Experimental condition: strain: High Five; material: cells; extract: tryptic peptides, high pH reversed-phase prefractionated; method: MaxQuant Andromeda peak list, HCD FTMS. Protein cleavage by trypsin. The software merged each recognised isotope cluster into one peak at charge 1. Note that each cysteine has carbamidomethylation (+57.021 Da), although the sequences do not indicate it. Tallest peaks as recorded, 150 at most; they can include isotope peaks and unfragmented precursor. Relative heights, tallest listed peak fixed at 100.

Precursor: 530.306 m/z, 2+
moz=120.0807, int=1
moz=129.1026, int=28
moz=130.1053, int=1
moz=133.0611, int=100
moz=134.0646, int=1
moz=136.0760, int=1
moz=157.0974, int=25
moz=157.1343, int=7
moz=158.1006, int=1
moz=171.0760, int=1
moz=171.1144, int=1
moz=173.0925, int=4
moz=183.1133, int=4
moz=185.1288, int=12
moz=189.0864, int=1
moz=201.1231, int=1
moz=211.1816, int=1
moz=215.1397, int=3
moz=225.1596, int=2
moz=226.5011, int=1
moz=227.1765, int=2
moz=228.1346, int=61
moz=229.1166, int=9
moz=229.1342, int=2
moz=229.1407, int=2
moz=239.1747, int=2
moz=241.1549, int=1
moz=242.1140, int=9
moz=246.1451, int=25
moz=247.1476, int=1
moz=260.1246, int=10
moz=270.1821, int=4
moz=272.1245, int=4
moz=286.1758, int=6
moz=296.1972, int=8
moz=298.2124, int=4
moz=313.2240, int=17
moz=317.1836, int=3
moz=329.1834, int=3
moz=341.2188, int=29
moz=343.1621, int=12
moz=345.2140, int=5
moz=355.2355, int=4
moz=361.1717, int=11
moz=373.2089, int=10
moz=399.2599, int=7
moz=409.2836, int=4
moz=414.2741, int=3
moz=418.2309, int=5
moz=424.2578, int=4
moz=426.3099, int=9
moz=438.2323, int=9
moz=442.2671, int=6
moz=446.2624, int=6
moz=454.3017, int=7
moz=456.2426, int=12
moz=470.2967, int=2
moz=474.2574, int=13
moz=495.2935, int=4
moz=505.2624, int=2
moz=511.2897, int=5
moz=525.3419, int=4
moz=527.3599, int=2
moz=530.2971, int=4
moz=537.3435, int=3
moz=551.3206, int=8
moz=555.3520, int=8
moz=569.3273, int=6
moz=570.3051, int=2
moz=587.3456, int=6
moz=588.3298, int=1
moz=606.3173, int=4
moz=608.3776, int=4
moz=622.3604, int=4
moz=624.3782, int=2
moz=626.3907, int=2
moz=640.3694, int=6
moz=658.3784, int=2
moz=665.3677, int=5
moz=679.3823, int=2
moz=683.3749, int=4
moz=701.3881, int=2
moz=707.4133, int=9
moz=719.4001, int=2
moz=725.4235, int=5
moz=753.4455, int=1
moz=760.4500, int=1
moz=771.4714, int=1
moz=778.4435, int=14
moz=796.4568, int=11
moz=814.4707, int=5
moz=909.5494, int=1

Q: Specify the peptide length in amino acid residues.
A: Length: 11 residues.

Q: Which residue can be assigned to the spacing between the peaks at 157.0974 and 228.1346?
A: Peak-to-peak difference 71.0372; matches alanine (A), residue mass 71.0371.

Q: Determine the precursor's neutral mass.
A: 1058.597 Da, the result of (m/z minus 1.00728) times 2.

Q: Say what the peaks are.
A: 129.1026 a2, 130.1053 a2 M+1, 133.0611 y1, 134.0646 y1 M+1, 157.0974 b2, 157.1343 AL-CO internal, 158.1006 b2 M+1, 171.0760 TS-H2O internal, 171.1144 VA internal, 173.0925 TA internal, 185.1288 AL internal, 189.0864 TS internal, 215.1397 LT internal, 227.1765 LL internal, 228.1346 b3, 229.1166 y2-NH3, 229.1407 b3 M+1, 242.1140 STA-H2O internal, 246.1451 y2, 247.1476 y2 M+1, 260.1246 STA internal, 286.1758 TAL internal, 298.2124 ALL internal, 313.2240 a4, 317.1836 y3, 341.2188 b4, 361.1717 TSTA internal, 373.2089 STAL internal, 399.2599 ALLT internal, 418.2309 y4, 426.3099 a5, 454.3017 b5, 505.2624 y5, 527.3599 a6, 537.3435 b6-H2O, 555.3520 b6, 624.3782 b7-H2O, 701.3881 y7-H2O, 719.4001 y7, 725.4235 b8-H2O, 796.4568 b9-H2O, 814.4707 b9, 909.5494 b10-H2O

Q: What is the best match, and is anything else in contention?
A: GVALLTSTALN, probability 99%